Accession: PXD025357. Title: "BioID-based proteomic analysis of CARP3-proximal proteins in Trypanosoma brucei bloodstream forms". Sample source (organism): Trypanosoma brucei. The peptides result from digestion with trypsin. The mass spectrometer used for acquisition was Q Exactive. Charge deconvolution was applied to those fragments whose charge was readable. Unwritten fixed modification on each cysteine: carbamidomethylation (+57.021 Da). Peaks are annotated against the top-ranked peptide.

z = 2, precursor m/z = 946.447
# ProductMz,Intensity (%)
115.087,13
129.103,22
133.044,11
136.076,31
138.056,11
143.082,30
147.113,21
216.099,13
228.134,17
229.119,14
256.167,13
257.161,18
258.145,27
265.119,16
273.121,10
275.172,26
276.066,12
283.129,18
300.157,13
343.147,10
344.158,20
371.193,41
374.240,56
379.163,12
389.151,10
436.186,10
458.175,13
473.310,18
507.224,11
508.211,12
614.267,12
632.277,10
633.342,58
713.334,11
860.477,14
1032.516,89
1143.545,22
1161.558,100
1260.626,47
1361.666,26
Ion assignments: y1 +K = 147.113, y2 +Q = 275.172, y3 +V = 374.240, y4 +V = 473.310, y5 +C = 633.342, y9 = 1032.516, y10 +E = 1161.558, y11 +V = 1260.626, y12 +T = 1361.666, b2 +AA = 143.082, b3 +L = 256.167, b4 +D = 371.193, b6 +CT = 632.277, y1-18 = 129.103, y2-18 = 257.161, y2-17 = 258.145, y10-18 = 1143.545, b6-18 = 614.267, b7-18 = 713.334, a2 = 115.087, internal-NI = 228.134, internal-LD = 229.119, internal-DC = 276.066, internal-ALD = 300.157, internal-LDC = 389.151, C(cam) immonium = 133.044
Leading candidate: AALDCTVEGDNICVVQK - 0.99
Bonds covered: 12 of 16; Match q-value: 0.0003; Taxon: Trypanosoma brucei; Precursor neutral mass: 1890.879 Da; Order not shown by the fragments: G9-I12